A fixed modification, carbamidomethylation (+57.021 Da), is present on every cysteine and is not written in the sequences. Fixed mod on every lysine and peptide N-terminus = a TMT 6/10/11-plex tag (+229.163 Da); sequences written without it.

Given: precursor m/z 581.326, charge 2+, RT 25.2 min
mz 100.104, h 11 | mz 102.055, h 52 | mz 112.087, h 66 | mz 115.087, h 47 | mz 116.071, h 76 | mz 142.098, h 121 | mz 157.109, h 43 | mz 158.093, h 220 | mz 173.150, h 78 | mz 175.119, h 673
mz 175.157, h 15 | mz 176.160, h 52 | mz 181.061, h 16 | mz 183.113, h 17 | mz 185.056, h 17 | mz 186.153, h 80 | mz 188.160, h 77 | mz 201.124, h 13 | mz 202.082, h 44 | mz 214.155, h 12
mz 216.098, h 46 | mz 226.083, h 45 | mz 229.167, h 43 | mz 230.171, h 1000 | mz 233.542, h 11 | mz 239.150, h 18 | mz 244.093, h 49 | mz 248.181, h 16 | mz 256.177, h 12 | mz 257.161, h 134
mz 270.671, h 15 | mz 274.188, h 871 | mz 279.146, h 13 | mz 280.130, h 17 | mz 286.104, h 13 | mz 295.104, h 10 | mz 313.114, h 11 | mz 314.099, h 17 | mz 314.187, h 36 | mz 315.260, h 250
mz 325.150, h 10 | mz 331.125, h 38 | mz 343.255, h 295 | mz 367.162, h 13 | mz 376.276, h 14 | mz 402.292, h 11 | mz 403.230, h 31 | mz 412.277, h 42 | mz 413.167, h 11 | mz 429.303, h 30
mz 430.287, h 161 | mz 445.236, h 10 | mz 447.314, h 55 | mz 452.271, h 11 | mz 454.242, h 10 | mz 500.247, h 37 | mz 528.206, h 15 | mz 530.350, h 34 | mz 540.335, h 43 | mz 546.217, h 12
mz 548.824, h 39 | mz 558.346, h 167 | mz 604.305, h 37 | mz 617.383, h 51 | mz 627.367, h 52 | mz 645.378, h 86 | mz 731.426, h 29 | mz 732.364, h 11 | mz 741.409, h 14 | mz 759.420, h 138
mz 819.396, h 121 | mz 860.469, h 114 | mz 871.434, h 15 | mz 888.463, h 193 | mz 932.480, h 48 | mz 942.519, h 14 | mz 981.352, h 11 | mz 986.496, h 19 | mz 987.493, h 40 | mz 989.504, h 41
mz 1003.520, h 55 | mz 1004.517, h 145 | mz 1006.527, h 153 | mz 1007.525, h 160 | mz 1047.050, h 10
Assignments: 175.12 -> y1 +R, 274.19 -> y2 +V, 403.23 -> y3 +E, 604.31 -> y5 +SN, 732.36 -> y6 +Q, 819.40 -> y7 +S, 343.26 -> b1 +I, 430.29 -> b2 +S, 558.35 -> b3 +Q, 645.38 -> b4 +S, 759.42 -> b5 +N, 888.46 -> b6 +E, 157.11 -> y1-H2O, 158.09 -> y1-NH3, 256.18 -> y2-H2O, 257.16 -> y2-NH3, 500.25 -> y4-NH3, 412.28 -> b2-H2O, 540.34 -> b3-H2O, 627.37 -> b4-H2O, 741.41 -> b5-H2O, 871.43 -> b6-NH3, 315.26 -> a1, 402.29 -> a2, 530.35 -> a3, 617.38 -> a4, 731.43 -> a5, 860.47 -> a6, 202.08 -> SN internal, 216.10 -> SQ internal, 226.08 -> NE-H2O internal, 244.09 -> NE internal, 313.11 -> SNE-H2O internal, 331.13 -> SNE internal, 102.06 -> immonium E, 112.09 -> immonium R-NH3, 230.17 -> cleaved tag
Top hit: ISQSNEVR
Match probability: 99%
Also possible: n/a
Modifications: only the fixed ones | Chemical formula: C45[13C]4H85N14[15N]O17 | Bond coverage: 7 of 7 | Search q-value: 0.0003 | Taxon: Emiliania huxleyi | Neutral mass: 1160.637 Da | Order not fixed by the main ion series: none

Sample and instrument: The material is from Emiliania huxleyi. Enzyme: trypsin. Acquisition details: instrument Q Exactive HF, fragmentation HCD.